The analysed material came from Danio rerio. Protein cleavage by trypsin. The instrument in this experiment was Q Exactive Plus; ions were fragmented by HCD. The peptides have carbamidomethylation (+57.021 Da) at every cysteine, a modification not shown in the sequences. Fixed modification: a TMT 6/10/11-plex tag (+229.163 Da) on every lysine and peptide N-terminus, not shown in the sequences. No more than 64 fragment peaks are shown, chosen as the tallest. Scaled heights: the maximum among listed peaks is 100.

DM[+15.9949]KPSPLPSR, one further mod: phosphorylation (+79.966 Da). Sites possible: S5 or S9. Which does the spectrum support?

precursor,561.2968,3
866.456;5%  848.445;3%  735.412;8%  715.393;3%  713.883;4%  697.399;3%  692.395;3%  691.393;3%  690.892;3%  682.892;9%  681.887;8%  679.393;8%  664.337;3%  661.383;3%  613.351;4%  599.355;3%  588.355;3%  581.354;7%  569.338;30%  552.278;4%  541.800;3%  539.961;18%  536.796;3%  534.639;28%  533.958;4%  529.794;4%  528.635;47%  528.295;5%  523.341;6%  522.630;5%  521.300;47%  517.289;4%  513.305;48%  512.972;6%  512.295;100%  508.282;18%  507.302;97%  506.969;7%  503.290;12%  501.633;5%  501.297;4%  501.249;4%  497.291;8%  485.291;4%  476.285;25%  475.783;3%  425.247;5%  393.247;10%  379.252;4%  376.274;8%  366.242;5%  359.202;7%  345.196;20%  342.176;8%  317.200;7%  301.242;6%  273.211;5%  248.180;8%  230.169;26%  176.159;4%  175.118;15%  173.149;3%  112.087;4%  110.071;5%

With the modification on S5 there is a fit to y3 at 359.202 and y5 at 569.338; with it on S9 there is not. The residue carrying it is S5: DM[+15.9949]KPS[+79.9663]PLPSR.

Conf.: secure
Fragment matches: imm. R-NH3 112.087 | y1 175.118 | cleaved tag 230.169 | a1 317.200 | y3-NH3 342.176 | b1 345.196 | y3 359.202 | b3++ 425.247 | b5-H3PO4++ 508.282 | precursor-H3PO4+++ 528.635 | precursor-CH4SO+++ 539.961 | y5 569.338 | b7-H3PO4++ 613.351 | y7-H3PO4 735.412